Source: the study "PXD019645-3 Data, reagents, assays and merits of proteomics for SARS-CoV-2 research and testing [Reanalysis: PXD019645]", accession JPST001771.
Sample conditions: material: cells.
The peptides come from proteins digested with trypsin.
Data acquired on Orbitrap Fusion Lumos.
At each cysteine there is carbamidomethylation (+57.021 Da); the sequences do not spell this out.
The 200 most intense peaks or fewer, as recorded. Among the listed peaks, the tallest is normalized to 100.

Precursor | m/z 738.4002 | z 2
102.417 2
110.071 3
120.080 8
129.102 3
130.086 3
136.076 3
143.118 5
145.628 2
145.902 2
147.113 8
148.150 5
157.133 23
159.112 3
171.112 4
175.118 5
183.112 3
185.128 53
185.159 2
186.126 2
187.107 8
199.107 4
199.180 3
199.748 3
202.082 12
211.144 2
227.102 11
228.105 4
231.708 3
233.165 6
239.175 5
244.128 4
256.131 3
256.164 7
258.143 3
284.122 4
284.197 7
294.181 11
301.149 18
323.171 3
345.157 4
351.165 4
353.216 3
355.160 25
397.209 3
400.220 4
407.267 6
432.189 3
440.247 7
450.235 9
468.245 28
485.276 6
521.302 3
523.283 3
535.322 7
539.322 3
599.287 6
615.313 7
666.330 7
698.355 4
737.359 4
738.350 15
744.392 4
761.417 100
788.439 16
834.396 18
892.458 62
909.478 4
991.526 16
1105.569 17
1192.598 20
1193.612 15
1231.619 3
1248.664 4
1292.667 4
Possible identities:
#1 LAVSNVMPEQLFK, high
Mods: none
Molecular formula: C67H110N16O19S
Monoisotopic mass: 1474.7854 Da
Share of listed intensity explained: 71%
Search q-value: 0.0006
Measured neutral mass: 1474.786 Da
Stretches of unproven order: L1-A2, P8-E9
Peak labels: 147.113 = y1, 294.181 = y2, 407.267 = y3, 535.322 = y4, 761.417 = y6, 892.458 = y7, 991.526 = y8, 1105.569 = y9, 1192.598 = y10, 185.128 = b2, 284.197 = b3, 485.276 = b5, 129.102 = y1-H2O, 130.086 = y1-NH3, 744.392 = y6-NH3, 353.216 = b4-H2O, 468.245 = b5-NH3, 698.355 = b7-NH3, 157.133 = a2, 143.118 = int. AV-CO, 159.112 = int. VS-CO, 171.112 = int. AV, 187.107 = int. VS, 199.107 = int. PE-CO, 202.082 = int. SN, 227.102 = int. PE, 258.143 = int. AVS, 301.149 = int. VSN, 345.157 = int. NVM, 355.160 = int. PEQ, 400.220 = int. VSNV, 432.189 = int. SNVM, 615.313 = int. PEQLF, 120.080 = Imm-F, 228.105 = int. PE iso1